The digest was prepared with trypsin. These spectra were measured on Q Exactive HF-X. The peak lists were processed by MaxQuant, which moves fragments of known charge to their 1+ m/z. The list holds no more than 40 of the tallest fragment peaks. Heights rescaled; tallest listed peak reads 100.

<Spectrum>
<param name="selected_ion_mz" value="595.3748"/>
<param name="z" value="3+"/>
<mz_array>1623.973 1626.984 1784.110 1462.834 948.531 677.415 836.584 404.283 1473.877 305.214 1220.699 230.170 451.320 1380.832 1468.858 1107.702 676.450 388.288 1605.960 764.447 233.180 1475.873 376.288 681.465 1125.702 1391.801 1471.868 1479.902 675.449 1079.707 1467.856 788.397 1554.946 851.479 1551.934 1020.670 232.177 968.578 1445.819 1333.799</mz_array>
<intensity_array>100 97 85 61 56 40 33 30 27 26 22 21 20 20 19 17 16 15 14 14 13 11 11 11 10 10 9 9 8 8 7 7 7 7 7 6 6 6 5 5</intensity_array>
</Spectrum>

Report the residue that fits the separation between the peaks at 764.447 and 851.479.
Gap: 87.032 | Match: serine (S) | Residue mass: 87.032

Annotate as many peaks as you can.
- y1 +K[TMTpro], 451.320
- y3 +PE, 677.415
- y4 +S, 764.447
- y5 +S, 851.479
- y6 +P, 948.531
- y7 +K[TMTpro], 1380.832
- b1 +[TMTpro]-V, 404.283
- b2 +K[TMTpro], 836.584
- b4 +PS, 1020.670
- b5 +S, 1107.702
- b7 +PE, 1333.799
- a1, 376.288
- a5, 1079.707
- prec, 1784.110
- cleaved tag, 305.214

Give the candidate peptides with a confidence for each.
[TMTpro]-VK[TMTpro]PSSPEK[TMTpro] - 99%

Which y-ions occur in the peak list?
y1, y3, y4, y5, y6 and y7.

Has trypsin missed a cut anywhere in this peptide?
Missed cleavages: none.

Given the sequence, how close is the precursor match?
theoretical_mz=595.3748; error=0.0 ppm.